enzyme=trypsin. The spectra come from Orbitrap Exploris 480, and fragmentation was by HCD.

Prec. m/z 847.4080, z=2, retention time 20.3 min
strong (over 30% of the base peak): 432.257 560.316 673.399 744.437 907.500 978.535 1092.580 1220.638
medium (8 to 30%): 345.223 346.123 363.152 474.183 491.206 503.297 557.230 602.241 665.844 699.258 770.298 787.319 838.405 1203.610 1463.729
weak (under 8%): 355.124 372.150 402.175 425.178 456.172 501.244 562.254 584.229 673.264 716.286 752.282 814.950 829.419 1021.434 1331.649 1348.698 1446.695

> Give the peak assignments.
345.22 y3 +LGR; 432.26 y4 +S; 503.30 y5 +A; 560.32 y6 +G; 673.40 y7 +L; 744.44 y8 +A; 907.50 y9 +Y; 978.54 y10 +A; 1092.58 y11 +N; 1220.64 y12 +Q; 1348.70 y13 +Q; 1463.73 y14 +D; 346.12 b3 +TED; 474.18 b4 +Q; 602.24 b5 +Q; 716.29 b6 +N; 787.32 b7 +A; 1203.61 y12-NH3; 665.84 y13-H2O++; 1446.70 y14-NH3; 456.17 b4-H2O; 584.23 b5-H2O; 699.26 b6-NH3; 770.30 b7-NH3; 838.41 precursor-H2O++; 372.15 internal DQQ

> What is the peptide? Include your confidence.
TEDQQNAYALGASLGR, 99%